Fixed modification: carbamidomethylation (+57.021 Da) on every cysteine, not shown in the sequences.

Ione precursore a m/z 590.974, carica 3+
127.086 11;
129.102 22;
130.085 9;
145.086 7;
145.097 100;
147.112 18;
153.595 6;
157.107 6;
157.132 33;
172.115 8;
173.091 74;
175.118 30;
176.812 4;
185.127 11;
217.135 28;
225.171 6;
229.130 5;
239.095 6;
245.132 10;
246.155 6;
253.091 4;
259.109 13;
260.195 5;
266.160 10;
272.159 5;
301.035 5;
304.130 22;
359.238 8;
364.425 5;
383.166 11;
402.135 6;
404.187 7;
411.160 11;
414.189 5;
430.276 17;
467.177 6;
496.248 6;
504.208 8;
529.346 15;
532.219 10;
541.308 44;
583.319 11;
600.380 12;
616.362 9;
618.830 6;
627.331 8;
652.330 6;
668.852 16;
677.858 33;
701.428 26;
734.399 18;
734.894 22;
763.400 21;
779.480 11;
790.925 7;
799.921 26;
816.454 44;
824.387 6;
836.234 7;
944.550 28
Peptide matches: {"TAMITGDHKDTAVAIAR": "confident, 99%"}
Mods: none; Chemical formula: C74H127N23O25S; Intensity explained: 72%; Bonds covered: 14 of 16; From protein: Calcium-transporting ATPase (yloB, A0A0K2GI47); Neutral mass: 1769.900 Da; Residues the ladder does not order: T1-A2, G6-D7
Assignments: a2 = 145.10 | y1-H2O = 157.11 | int. AI-CO = 157.13 | b2 = 173.09 | y1 = 175.12 | int. AI = 185.13 | int. MI-CO = 217.14 | y2-NH3 = 229.13 | int. MI = 245.13 | y2 = 246.16 | int. DH = 253.09 | int. HK = 266.16 | int. ITG = 272.16 | b3 = 304.13 | y3 = 359.24 | int. TGDH = 411.16 | b8(2+) = 414.19 | y4 = 430.28 | y5 = 529.35 | y10(2+) = 541.31 | y6 = 600.38 | y12(2+) = 627.33 | y13-H2O(2+) = 668.85 | y13(2+) = 677.86 | y7 = 701.43 | y14(2+) = 734.40 | y14(2+)+i = 734.89 | y15(2+) = 799.92 | y8 = 816.45 | y9 = 944.55

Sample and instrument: The sample was obtained from Nitrospira moscoviensis. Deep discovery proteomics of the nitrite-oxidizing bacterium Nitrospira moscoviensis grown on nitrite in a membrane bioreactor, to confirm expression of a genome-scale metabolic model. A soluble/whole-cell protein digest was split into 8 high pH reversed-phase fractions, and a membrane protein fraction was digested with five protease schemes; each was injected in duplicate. Experimental condition: run type: fraction series; strain: M-1; genome: NZ_CP011801.1; material: cells; medium: NOB mineral salts medium with nitrite; setting: membrane bioreactor, steady state; extract: soluble protein fraction, high pH reversed-phase fractionated; fraction: high pH fraction 4. For digestion, trypsin was used. Mass spectrometer: Q Exactive.